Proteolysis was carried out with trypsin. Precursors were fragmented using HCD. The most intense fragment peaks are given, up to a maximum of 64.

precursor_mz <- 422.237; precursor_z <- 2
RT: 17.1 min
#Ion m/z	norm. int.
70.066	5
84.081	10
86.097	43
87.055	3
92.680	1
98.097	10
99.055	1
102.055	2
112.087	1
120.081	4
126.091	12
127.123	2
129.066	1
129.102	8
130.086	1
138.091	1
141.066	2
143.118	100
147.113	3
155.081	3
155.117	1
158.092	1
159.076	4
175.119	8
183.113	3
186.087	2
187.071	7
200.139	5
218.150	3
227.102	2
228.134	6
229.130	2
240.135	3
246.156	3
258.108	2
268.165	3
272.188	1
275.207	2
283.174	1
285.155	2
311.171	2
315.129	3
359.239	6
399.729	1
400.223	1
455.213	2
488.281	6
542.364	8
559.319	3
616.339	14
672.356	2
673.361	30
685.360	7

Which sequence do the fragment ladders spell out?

The precursor appears at m/z 422.237 with charge 2+; its neutral mass is 842.459 Da.

y ladder, starting at 19.018 for water plus a proton, read from the C-terminus:
y1 175.119: +156.101 = R
y2 246.156: +71.037 = A
y3 359.239: +113.083 = L/I
y4 488.281: +129.042 = E
y5 559.319: +71.038 = A
y6 616.339: +57.020 = G
y7 673.361: +57.022 = G
From: last y ion; to: whole peptide (MH+); difference: 170.11 = L/I with the terminal +57.02

Series: b; read from: N-terminus; start: a proton (1.007):
b2 228.134: +227.127 = a gap (could be A + R, or L/I + N, or Q + V, in either order)
b3 285.155: +57.021 = G

Answer: the peptide is [Carbamidomethyl]-LGGAEIAR, with calculated mass 842.461 Da. The masses do not tell L from I, so that choice is not read from the ladders.

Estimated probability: 85%
Marked peaks:
  86.097 imm L/I
  102.055 imm E
  112.087 imm R-NH3
  129.066 int. GA
  143.118 a1
  158.092 y1-NH3
  175.119 y1
  186.087 int. GGA
  200.139 a2
  228.134 b2
  229.130 y2-NH3
  246.156 y2
  258.108 int. GAE
  285.155 b3
  315.129 int. GGAE
  359.239 y3
  488.281 y4
  559.319 y5
  616.339 y6
  673.361 y7